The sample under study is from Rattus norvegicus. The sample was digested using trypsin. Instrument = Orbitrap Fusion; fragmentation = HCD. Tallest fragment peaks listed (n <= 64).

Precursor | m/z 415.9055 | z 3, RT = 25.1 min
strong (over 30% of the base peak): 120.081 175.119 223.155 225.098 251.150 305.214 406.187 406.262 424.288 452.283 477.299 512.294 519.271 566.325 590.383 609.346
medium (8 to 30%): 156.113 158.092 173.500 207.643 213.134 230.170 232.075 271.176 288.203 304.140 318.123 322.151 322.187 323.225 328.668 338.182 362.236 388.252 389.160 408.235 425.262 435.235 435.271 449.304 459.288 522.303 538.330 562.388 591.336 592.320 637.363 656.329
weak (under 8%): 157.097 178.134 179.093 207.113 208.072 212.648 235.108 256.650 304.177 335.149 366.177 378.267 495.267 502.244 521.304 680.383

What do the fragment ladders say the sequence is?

Precursor neutral mass is 1244.695 Da (m/z 415.9055, charge state 3+).

y ions: C-terminus first, starting mass water plus a proton (19.018):
y1 175.119: +156.101 = R
y2 335.149: +160.030 = C(+57.02)
y3 406.187: +71.038 = A
y4 519.271: +113.084 = L/I
y5 656.329: +137.058 = H
Last y ion to whole peptide (MH+): 589.37 = a gap that fits V + W, after taking off the terminal +304.21 (order open)

The b-ion series, read from the N-terminus, with a start of 1.007 (one proton):
b1 406.262: +405.255 = T with the terminal +304.21
b2 477.299: +71.037 = A
b3 590.383: +113.084 = L/I

The matched sequence, [TMTpro]-TALHLAC[Carbamidomethyl]R, has a theoretical mass of 1244.698 Da. The mass differences alone cannot distinguish L from I.

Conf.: very strong, 99%
Peaks accounted for: 158.092 y1-NH3, 175.119 y1, 305.214 cleaved tag, 318.123 y2-NH3, 322.187 internal-ALH, 328.668 y5++, 335.149 y2, 378.267 a1, 389.160 y3-NH3, 406.187 y3, 406.262 b1, 435.271 internal-ALHL, 449.304 a2, 459.288 b2-H2O, 477.299 b2, 502.244 y4-NH3, 519.271 y4, 562.388 a3, 590.383 b3, 656.329 y5